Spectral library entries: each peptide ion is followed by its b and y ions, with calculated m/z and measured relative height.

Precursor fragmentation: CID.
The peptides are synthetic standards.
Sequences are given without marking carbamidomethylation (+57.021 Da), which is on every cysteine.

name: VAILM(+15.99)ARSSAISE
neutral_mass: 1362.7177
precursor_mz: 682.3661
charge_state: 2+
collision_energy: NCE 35
masses: [235.09, 284.20, 348.18, 397.28, 419.21, 473.26, 506.25, 508.78, 540.77, 544.32, 565.32, 593.28, 597.31, 608.84, 615.35, 632.83, 749.38, 771.45, 820.42, 858.49, 945.52, 967.45, 1016.56, 1080.54, 1129.64, 1193.62, 1216.67]
heights: [29, 4, 8, 3, 4, 4, 3, 29, 3, 7, 51, 7, 13, 65, 6, 3, 9, 15, 15, 7, 16, 15, 55, 12, 100, 3, 4]
assignment: ["y2", "b3", "y3", "b4", "y4", "b9++", "y5", "b10++", "y10++", "b5", "b11++", "y6", "y11++", "b12++", "b6", "y12++", "y7", "b7", "y8", "b8", "b9", "y9", "b10", "y10", "b11", "y11", "b12"]

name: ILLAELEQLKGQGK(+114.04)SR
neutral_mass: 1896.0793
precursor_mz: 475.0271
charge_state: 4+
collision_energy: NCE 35
masses: [227.18, 340.26, 373.70, 411.30, 415.56, 437.75, 453.26, 494.29, 496.27, 519.95, 540.34, 558.32, 595.34, 622.84, 653.42, 679.38, 743.90, 779.42]
heights: [9, 2, 1, 1, 1, 4, 3, 4, 2, 7, 2, 100, 10, 3, 2, 2, 6, 1]
assignment: ["b2", "b3", "y6++", "b4", "y10+++", "y7++", "y11+++", "y8++", "y12+++", "y13+++", "b5", "y9++", "y15+++", "y10++", "b6", "y11++", "y12++", "y13++"]

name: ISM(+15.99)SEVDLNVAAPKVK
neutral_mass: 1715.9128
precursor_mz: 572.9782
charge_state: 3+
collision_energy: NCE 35
masses: [201.12, 271.69, 307.21, 348.16, 356.74, 413.76, 435.19, 470.30, 471.33, 527.82, 542.37, 564.23, 577.35, 613.40, 641.87, 663.30, 685.39, 712.47, 758.91, 778.33, 785.91, 802.42, 826.51, 891.41, 1005.46]
heights: [7, 3, 1, 2, 2, 5, 2, 6, 12, 7, 13, 22, 2, 38, 11, 4, 62, 6, 81, 7, 2, 100, 4, 4, 9]
assignment: ["b2", "y5++", "y6++", "b3", "y7++", "y8++", "b4", "y9++", "y4", "y10++", "y5", "b5", "y11++", "y6", "y12++", "b6", "y13++", "y7", "y14++", "b7", "b15++", "y15++", "y8", "b8", "b9"]

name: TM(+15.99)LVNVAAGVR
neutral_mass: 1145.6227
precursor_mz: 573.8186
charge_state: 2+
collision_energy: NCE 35
masses: [175.12, 249.09, 274.19, 331.21, 343.70, 362.17, 402.25, 449.78, 461.24, 473.28, 523.29, 674.35, 686.39, 745.39, 785.46, 816.43, 873.45, 898.55, 972.52]
heights: [8, 36, 4, 26, 1, 37, 29, 1, 37, 63, 7, 22, 89, 11, 59, 16, 2, 100, 21]
assignment: ["y1", "b2", "y2", "y3", "y7++", "b3", "y4", "y9++", "b4", "y5", "y10++", "b6", "y7", "b7", "y8", "b8", "b9", "y9", "b10"]